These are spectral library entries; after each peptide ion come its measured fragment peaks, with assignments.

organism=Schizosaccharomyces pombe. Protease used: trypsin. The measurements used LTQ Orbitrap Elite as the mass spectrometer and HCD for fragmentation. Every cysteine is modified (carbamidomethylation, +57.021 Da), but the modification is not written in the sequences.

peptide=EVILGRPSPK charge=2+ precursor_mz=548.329
129.102 [1] y1-H2O
136.390 [1]
183.113 [5]
185.165 [1]
199.619 [1]
201.124 [55] a2
201.138 [1]
211.108 [9] b2-H2O
212.637 [1]
215.864 [1]
226.155 [3] y2-H2O
227.177 [1] internal IL
229.118 [53] b2
244.166 [14] y2
261.107 [1]
296.197 [3]
324.192 [9] b3-H2O
327.169 [1]
342.202 [23] b3
346.011 [1]
354.241 [1]
355.704 [1]
377.731 [7] y7^2+
425.264 [1] y8-H2O^2+
428.250 [5] y4
434.274 [47] y8^2+
455.287 [3] b4
483.808 [9] y9^2+
487.222 [1]
525.768 [2]
530.318 [2]
534.174 [1]
539.325 [100] prec-H2O^2+
539.387 [1]
550.648 [1]
560.866 [1]
584.348 [3] y5
623.356 [4] y6-H2O
624.350 [2] y6-NH3
641.373 [51] y6
642.286 [1]
647.846 [1]
650.401 [2] b6-H2O
655.849 [2]
663.198 [1]
668.400 [3]
736.445 [3] y7-H2O
744.853 [1]
754.457 [62] y7
795.489 [1]
834.484 [5] b8-H2O
849.524 [2] y8-H2O
852.492 [6] b8
867.542 [53] y8
894.551 [1]
954.717 [1]
967.553 [2]
968.538 [1]
981.755 [1]
Probability correct: 99%

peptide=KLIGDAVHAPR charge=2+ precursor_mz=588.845
128.082 [3]
128.824 [3]
128.858 [3]
129.102 [71]
141.384 [3]
148.077 [3]
156.913 [3]
159.031 [3]
163.674 [3]
175.120 [6] y1
183.831 [4]
194.957 [3]
197.164 [16]
214.192 [5] a2
224.177 [7] b2-H2O
225.162 [8] b2-NH3
230.817 [3]
242.186 [27] b2
272.172 [15] y2
327.278 [3] a3
331.088 [3]
333.429 [3]
337.261 [6] b3-H2O
343.209 [15] y3
344.680 [4]
355.269 [28] b3
380.781 [5]
412.289 [6] b4
452.881 [4]
460.226 [8]
468.256 [44] y9^2+
480.266 [25] y4
524.798 [36] y10^2+
527.319 [15] b5
571.330 [4]
576.159 [4]
579.334 [8] y5
579.841 [21] prec-H2O^2+
580.333 [60] prec-NH3^2+
602.582 [4]
650.374 [20] y6
697.424 [12] b7
698.797 [5]
765.400 [11] y7
779.917 [4]
810.217 [4]
822.419 [75] y8
834.478 [8] b8
905.510 [10] b9
906.527 [6]
916.015 [5]
935.503 [100] y9
1007.982 [4]
1048.586 [37] y10
Probability correct: 99%

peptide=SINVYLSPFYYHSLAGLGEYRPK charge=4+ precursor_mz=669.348
136.076 [25] immonium Y
169.097 [4]
173.128 [100] a2
186.124 [54] internal NV-CO
201.123 [42] b2
214.119 [30] internal NV
229.119 [3]
235.144 [7] internal VY-CO
245.130 [3] internal PF
249.160 [30] internal YL-CO
263.138 [10] internal VY
277.154 [26] internal YL
315.166 [54] b3
332.161 [4] internal SPF
364.187 [15] internal YLS
369.217 [3]
375.200 [4] y6^2+
377.182 [16] internal NVY
386.239 [10] a4
414.235 [20] b4
460.250 [4] y8^2+
473.240 [3]
490.268 [5] internal INVY
532.278 [4]
559.290 [3] b5-H2O
563.330 [6] y4
577.298 [8] b5
600.979 [2] y15^3+
615.315 [2]
619.311 [3]
633.325 [40] y16^3+
656.333 [5]
662.334 [39] y17^3+
664.858 [3]
665.350 [4]
692.377 [3] y5
694.029 [4]
700.033 [4] y18^3+
745.892 [5] y13^2+
748.718 [5]
749.391 [20] y6
754.385 [6] y19^3+
754.719 [12] y19^3+ isotope
827.425 [12] y14^2+
831.451 [2]
831.950 [4]
887.994 [5]
888.491 [8]
900.959 [9] y15^2+
919.506 [9] y8
949.483 [70] y16^2+
979.467 [3]
983.992 [3] y17-H2O^2+
984.495 [4] y17-NH3^2+
990.535 [7] y9
992.999 [67] y17^2+
994.489 [6]
1049.542 [27] y18^2+
1103.630 [3] y10
1122.566 [3] y19-NH3^2+
1131.073 [25] y19^2+
1185.583 [3]
1190.651 [3] y11
1327.700 [2] y12
Probability correct: 99%

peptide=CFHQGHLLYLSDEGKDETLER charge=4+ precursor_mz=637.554
129.102 [19]
133.043 [5] a1
136.076 [7] immonium Y
175.120 [7] y1
186.124 [9] internal GK
199.181 [5]
249.161 [8] internal LY-CO
277.155 [10] internal LY
280.111 [22] a2
308.106 [8] b2
370.158 [21]
384.156 [38] b6^2+
426.700 [26]
440.698 [59] b7^2+
445.165 [10] b3
445.731 [5] y7^2+
474.242 [31] y8^2+
483.242 [15]
497.239 [52] b8^2+
518.294 [11] y4
529.759 [15] y9-H2O^2+
538.764 [22] y9^2+
555.913 [4]
560.777 [6] y19^4+
561.029 [11] y19^4+ isotope
564.771 [8]
570.784 [4]
578.771 [31] b9^2+
596.277 [14] y10^2+
598.052 [6]
626.550 [11]
628.789 [5]
629.046 [13]
629.298 [5]
633.051 [28] prec-H2O^4+
633.299 [55] prec-NH3^4+
633.549 [73] prec-NH3^4+ isotope
634.291 [7] b16^3+
635.314 [15] b10^2+
639.793 [43] y11^2+
639.997 [5] y16^3+
647.333 [14] y5
658.992 [5] y17^3+
679.330 [6]
696.009 [6]
696.336 [56] y12^2+
701.680 [9] y18^3+
736.340 [22] b12^2+
736.842 [22] b12^2+ isotope
741.362 [4]
747.370 [39] y19^3+
762.364 [38] y6
767.304 [30] b6
777.866 [100] y13^2+
796.724 [6]
800.860 [13] b13^2+
829.367 [12] b14^2+
834.410 [64] y14^2+
880.389 [12] b7
890.955 [13] y15^2+
891.451 [18] y15^2+ isotope
947.469 [7] y8
993.461 [5] b8
1278.551 [6]
Probability correct: 99%